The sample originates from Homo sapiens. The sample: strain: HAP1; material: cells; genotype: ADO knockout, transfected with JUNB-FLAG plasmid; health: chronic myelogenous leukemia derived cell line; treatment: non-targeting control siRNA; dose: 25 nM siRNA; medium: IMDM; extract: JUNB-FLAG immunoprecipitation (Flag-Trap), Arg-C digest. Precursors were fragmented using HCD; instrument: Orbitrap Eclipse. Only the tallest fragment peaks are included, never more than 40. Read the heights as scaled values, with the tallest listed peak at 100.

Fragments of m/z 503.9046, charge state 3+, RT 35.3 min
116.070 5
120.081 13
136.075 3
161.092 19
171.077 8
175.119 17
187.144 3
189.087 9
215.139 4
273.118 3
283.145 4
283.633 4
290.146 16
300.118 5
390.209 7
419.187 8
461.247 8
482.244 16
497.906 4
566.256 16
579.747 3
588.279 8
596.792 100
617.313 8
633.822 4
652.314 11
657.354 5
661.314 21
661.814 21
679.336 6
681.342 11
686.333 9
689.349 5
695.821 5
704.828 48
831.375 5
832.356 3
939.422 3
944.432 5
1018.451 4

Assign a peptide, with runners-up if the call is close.
#1 TSEPREMLFEDR [near certain, 99%]

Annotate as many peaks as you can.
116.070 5 ?
120.081 13 imm F
136.075 3 ?
161.092 19 a2
171.077 8 b2-H2O
175.119 17 y1
187.144 3 ?
189.087 9 b2
215.139 4 ?
273.118 3 y2-NH3
283.145 4 ?
283.633 4 y4 2+
290.146 16 y2
300.118 5 b3-H2O
390.209 7 ?
419.187 8 y3
461.247 8 ?
482.244 16 ?
497.906 4 prec-H2O 3+
566.256 16 y4
579.747 3 ?
588.279 8 y9-NH3 2+
596.792 100 y9 2+
617.313 8 ?
633.822 4 ?
652.314 11 y10-H2O 2+
657.354 5 ?
661.314 21 y10 2+
661.814 21 y10 2+ iso1
679.336 6 y5
681.342 11 ?
686.333 9 ?
689.349 5 ?
695.821 5 y11-H2O 2+
704.828 48 y11 2+
831.375 5 b7
832.356 3 ?
939.422 3 y7
944.432 5 ?
1018.451 4 ?

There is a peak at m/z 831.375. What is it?
Peak m/z 831.375 -> b7: the first 7 residues (TSEPREM), charge 1+.